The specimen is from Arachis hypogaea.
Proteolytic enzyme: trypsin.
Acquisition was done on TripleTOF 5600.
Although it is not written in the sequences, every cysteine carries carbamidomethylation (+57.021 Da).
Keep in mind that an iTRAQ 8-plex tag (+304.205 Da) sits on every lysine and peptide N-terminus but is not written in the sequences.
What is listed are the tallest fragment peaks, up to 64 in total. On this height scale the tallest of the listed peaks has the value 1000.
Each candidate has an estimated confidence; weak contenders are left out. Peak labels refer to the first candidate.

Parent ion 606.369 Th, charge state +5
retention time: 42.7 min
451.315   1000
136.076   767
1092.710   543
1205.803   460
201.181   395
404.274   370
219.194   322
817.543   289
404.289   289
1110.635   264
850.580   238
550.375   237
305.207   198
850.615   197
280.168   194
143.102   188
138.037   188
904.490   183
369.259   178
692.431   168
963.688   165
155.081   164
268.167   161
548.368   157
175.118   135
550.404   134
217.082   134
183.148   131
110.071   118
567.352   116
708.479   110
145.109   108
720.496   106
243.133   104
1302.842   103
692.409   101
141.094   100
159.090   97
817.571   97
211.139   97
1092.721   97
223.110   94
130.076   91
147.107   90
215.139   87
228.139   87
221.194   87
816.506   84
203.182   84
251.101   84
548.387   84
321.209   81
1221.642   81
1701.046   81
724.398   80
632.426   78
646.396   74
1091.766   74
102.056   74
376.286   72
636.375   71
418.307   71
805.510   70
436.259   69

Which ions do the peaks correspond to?
451.32 (y1), 720.50 (y4), 817.54 (y5), 369.26 (b1++), 850.58 (b2), 963.69 (b3), 1092.72 (b4), 1205.80 (b5), 1302.84 (b6), 708.48 (b7++), 816.51 (b9++), 1701.05 (b10-H2O), 268.17 (internal LPG), 102.06 (Imm-E), 136.08 (Imm-Y)

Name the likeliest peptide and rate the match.
KLIELPLSESEYSLPGLVK
Match probability: 99%

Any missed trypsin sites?
After K1; 1 in total.

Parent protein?
Glycosyltransferase (Ahy_B10g105720, A0A444X8N1), residues 162 to 180; it is shared, with other genes numbering 1.